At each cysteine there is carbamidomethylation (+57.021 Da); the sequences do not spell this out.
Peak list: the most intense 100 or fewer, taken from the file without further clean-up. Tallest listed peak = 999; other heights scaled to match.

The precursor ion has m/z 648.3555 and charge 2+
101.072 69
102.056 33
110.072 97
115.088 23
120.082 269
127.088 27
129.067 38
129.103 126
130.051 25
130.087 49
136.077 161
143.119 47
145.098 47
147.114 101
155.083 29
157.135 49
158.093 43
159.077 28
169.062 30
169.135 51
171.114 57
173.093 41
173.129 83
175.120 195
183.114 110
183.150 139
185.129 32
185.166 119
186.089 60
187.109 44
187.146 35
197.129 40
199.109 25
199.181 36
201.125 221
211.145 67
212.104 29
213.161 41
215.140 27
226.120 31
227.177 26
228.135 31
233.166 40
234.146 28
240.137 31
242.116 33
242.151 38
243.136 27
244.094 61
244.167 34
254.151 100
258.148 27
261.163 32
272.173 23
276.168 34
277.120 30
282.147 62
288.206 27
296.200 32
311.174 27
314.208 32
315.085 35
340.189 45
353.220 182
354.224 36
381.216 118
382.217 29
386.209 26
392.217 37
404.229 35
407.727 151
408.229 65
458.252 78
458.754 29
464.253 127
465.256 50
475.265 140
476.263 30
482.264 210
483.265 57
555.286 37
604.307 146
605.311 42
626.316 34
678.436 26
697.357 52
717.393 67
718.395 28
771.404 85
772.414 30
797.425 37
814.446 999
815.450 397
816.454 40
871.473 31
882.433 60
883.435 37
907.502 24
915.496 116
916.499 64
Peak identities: y1+ at 175.120 | y2+ at 276.168 | y3+ at 404.229 | y4+ at 475.265 | y5+ at 604.307 | y6+ at 717.393 | y7+ at 814.446 | y7++ at 407.727 | y8+ at 915.496 | y8++ at 458.252 | b2+ at 169.062 | b3+ at 282.147 | b4+ at 381.216 | b5+ at 482.264 | y1-NH3+ at 158.093 | y7-NH3+ at 797.425 | b5-H2O+ at 464.253 | a3+ at 254.151 | a4+ at 353.220 | internal GI-CO at 143.119 | internal GI at 171.114 | internal VT-CO at 173.129 | internal VT-H2O at 183.114 | internal PI-CO at 183.150 | internal IV-CO at 185.166 | internal TP at 199.109 | internal VT at 201.125 | internal PI at 211.145 | internal IV at 213.161 | internal IE-CO at 215.140 | internal IE at 243.136 | internal IVT-H2O at 296.200 | internal IVT at 314.208 | internal PIE at 340.189 | Imm-Q at 101.072 | Imm-E at 102.056 | a4+ isotope at 354.224 | b4+ isotope at 382.217 | y7++ isotope at 408.229 | y8++ isotope at 458.754 | b5-H2O+ isotope at 465.256 | b5+ isotope at 483.265 | y5+ isotope at 605.311 | y6+ isotope at 718.395 | y7+ isotope at 815.450 | y7+ 2nd isotope at 816.454 | y8+ isotope at 916.499
Potential peptides:
1) [-17.0265]-QGIVTPIEAQTR | 0.99
Elemental formula: C56H94N16O19
Precursor error: +6.4 ppm
Cleavages seen: 10 of 11
Protein: RNA-binding protein 10 (RBM10, P98175)
Residues: 882-893
Residues the ladder does not order: Q1-G2

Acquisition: Taxonomy: Homo sapiens. Conditions of this sample: method: Q Exactive, LC-MS/MS. Protease used: trypsin. MS/MS fragmentation: HCD.